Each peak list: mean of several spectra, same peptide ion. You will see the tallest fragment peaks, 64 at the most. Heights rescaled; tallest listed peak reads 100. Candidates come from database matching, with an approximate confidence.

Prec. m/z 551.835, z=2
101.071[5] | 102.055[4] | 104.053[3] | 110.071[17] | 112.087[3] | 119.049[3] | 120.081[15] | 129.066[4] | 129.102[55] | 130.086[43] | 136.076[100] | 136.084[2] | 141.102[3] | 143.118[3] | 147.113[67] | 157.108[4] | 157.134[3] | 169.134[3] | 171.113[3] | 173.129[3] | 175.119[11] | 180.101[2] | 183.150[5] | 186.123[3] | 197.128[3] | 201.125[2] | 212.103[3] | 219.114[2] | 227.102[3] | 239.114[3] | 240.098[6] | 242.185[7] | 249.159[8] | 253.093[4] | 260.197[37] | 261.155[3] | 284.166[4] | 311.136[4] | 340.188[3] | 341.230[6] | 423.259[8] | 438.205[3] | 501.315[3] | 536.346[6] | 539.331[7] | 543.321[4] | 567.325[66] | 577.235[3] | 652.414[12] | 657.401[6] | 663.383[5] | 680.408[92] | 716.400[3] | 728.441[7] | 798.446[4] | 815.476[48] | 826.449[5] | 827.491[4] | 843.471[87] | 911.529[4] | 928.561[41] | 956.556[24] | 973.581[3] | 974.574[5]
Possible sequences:
* RIAPELYLK (prob. 0.99)
Mods: none | Molecular formula: C52H87N13O13 | Theoretical neutral mass: 1101.6546 Da
Peak annotations: Imm-E 102.055, Imm-R-NH3 112.087, y1-H2O 129.102, y1-NH3 130.086, Imm-Y 136.076, y1 147.113, PE internal 227.102, y2-H2O 242.185, y2 260.197, b5++ 284.166, PEL internal 340.188, b3 341.230, y3 423.259, y4 536.346, a5 539.331, parent-NH3++ 543.321, b5 567.325, a6 652.414, b6-NH3 663.383, b6 680.408, a7 815.476, b7-NH3 826.449, b7 843.471, a8 928.561, b8 956.556

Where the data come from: Sample origin: Escherichia coli. Fragmentation | HCD.